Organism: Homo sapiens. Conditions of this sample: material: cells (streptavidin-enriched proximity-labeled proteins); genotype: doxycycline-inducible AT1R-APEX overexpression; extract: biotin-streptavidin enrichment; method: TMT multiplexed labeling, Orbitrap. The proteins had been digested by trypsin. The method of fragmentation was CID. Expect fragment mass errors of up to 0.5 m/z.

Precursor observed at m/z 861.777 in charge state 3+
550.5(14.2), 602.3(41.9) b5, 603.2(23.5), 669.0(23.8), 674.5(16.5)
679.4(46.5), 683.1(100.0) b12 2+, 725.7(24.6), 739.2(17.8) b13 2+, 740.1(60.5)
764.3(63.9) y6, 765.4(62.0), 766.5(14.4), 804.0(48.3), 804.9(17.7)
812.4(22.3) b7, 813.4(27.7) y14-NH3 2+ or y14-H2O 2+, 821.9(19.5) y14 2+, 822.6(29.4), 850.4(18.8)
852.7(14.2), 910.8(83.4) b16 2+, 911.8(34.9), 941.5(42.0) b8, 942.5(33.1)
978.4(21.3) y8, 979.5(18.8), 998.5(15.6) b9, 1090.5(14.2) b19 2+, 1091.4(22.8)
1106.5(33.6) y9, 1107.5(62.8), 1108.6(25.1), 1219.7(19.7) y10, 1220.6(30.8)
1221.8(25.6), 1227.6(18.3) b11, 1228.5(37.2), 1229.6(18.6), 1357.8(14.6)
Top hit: (+229.16)-GGGSNPLEGTQHLQDVPYVMVR, confident
Mods: a TMT 6/10/11-plex tag on the N-terminus; Theoretical neutral mass: 2582.3114 Da; Cleavages seen: 10 of 21; Species: Homo sapiens; Observed mass: 2582.309 Da; Peptide ends: one end was not made by the enzyme; Residues whose order the peaks leave open: G1-N5, P6-L7, T10-Q11, D15-V16, P17-V19, M20-R22